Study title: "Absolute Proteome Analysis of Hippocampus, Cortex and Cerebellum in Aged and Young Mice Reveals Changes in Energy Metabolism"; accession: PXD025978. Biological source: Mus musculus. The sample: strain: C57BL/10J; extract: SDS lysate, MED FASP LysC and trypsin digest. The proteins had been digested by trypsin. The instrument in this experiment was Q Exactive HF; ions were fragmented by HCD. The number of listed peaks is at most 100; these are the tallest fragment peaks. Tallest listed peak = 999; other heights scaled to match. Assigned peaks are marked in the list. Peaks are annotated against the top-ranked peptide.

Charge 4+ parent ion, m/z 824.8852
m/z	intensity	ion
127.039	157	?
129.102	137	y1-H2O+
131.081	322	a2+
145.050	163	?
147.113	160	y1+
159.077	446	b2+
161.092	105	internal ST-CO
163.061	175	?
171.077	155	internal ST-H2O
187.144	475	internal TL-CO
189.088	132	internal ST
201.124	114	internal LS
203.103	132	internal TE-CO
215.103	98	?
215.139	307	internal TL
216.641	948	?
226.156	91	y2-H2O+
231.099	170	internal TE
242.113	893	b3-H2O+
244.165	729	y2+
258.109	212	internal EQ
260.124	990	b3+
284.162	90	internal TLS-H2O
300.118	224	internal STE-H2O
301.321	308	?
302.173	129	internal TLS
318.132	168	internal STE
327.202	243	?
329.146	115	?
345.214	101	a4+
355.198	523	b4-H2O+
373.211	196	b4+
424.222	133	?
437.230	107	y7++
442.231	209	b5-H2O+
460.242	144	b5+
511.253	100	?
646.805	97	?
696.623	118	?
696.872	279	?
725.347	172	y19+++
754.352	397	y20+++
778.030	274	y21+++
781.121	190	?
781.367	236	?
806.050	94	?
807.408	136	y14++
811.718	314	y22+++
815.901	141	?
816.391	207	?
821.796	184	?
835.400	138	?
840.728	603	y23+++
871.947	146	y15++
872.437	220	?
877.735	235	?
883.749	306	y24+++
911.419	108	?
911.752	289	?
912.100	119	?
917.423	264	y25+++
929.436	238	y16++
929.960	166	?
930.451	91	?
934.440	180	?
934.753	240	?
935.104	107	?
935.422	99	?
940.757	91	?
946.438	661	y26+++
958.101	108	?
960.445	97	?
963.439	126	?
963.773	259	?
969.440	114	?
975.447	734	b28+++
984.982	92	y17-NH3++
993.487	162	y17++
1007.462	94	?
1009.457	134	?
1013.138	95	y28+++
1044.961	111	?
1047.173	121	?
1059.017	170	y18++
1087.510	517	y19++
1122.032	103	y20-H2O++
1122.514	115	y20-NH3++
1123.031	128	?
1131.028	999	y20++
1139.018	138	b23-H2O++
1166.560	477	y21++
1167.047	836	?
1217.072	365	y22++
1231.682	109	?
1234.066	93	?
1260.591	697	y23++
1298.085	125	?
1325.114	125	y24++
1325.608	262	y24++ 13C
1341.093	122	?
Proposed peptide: SATLSSTESTASGMQDEVRAVGEEQRSEEPK
Assignment confidence: confident
Elemental formula: C131H218N40O57S
Organism: Mus musculus
Precursor neutral mass: 3295.512 Da